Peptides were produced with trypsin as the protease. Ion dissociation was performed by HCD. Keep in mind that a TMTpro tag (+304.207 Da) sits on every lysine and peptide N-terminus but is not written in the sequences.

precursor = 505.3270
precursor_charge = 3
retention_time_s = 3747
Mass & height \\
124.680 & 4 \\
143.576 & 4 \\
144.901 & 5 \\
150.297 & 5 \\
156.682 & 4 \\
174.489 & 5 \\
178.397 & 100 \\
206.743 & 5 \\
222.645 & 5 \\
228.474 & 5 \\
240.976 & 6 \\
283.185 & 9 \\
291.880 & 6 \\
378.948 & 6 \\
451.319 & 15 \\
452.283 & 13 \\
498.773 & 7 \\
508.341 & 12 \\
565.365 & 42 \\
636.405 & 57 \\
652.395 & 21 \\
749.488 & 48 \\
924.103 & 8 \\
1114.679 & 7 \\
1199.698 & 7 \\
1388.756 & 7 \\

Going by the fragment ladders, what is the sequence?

From precursor m/z 505.3270 and charge 3+, the neutral mass comes to 1512.959 Da.

y ions, from the C-terminus, starting at water plus a proton (19.018):
y1 451.319: +432.301 = K(+304.21)
y2 508.341: +57.022 = G
y4 652.395: +144.054 = a gap (could be G + S, in either order)
Last y -> MH+ (whole peptide): 861.57 = residues left unassigned

b series, read from the N-terminus, starting from a proton (1.007):
b1 452.283: +451.276 = F with the terminal +304.21
b2 565.365: +113.082 = L/I
b3 636.405: +71.040 = A
b4 749.488: +113.083 = L/I

b 749.488 plus y 652.395 differs from the neutral mass plus two protons by 113.09 = L/I

Reading, N- to C-terminus: FLALL(144.054 Da)GK (unresolved stretches are given as masses). L stands for leucine or isoleucine, which have the same mass.

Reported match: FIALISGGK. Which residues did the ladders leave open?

144.054 = SG (calculated 144.053)
The whole peptide comes to 1512.952 Da, against 1512.959 measured.

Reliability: confident
Peak assignments: 451.319 y1 +K, 508.341 y2 +G, 283.185 y3++ +G, 652.395 y4 +S, 452.283 b1 +F, 565.365 b2 +I, 636.405 b3 +A, 749.488 b4 +L